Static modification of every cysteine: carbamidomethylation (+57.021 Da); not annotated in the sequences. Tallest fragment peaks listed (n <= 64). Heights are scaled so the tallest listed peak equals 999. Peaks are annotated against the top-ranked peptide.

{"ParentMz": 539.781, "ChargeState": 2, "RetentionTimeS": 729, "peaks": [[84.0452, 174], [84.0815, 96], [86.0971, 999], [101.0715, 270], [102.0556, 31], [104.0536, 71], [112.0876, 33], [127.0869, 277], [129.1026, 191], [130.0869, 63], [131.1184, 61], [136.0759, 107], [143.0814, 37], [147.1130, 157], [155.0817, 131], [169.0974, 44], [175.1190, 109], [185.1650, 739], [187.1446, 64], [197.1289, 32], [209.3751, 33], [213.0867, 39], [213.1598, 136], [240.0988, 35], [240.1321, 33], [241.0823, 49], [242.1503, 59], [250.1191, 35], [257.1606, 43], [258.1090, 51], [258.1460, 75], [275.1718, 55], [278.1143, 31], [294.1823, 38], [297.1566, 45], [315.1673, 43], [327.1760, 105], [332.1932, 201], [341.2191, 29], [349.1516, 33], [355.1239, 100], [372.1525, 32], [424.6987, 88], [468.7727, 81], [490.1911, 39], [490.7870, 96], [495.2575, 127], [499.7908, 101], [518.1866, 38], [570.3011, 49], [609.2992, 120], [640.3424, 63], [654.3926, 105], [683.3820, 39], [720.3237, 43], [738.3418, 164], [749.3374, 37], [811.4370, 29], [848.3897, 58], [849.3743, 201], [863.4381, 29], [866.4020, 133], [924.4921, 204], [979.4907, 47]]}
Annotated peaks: 147.1130 -> y1 +K, 275.1718 -> y2 +Q, 332.1932 -> y3 +G, 495.2575 -> y4 +Y, 609.2992 -> y5 +N, 738.3418 -> y6 +E, 866.4020 -> y7 +Q, 979.4907 -> y8 +L, 213.1598 -> b2 +VL, 341.2191 -> b3 +Q, 129.1026 -> y1-H2O, 130.0869 -> y1-NH3, 257.1606 -> y2-H2O, 258.1460 -> y2-NH3, 315.1673 -> y3-NH3, 848.3897 -> y7-H2O, 849.3743 -> y7-NH3, 424.6987 -> y7-H2O^2+, 185.1650 -> a2, 240.0988 -> internal QE-H2O, 242.1503 -> internal LQ, 250.1191 -> internal NY-CO, 258.1090 -> internal QE, 278.1143 -> internal NY, 349.1516 -> internal YGQ, 372.1525 -> internal QEN, 84.0452 -> immonium E-H2O, 84.0815 -> immonium K-NH3, 86.0971 -> immonium L/I, 101.0715 -> immonium Q, 102.0556 -> immonium E, 136.0759 -> immonium Y
Shortlist:
- VLQENYGQK [0.99]
Mods: none; Molecular formula: C47H75N13O16; Explained intensity: 67%; Organism: Felis catus; Measured neutral mass: 1077.547 Da; Order taken from the database: none

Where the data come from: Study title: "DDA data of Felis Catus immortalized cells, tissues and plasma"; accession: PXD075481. The sample was prepared from Felis catus. Recorded for this sample: material: brain tissue; health: healthy. The protease here was trypsin. How were the spectra acquired? On Q Exactive HF, using HCD.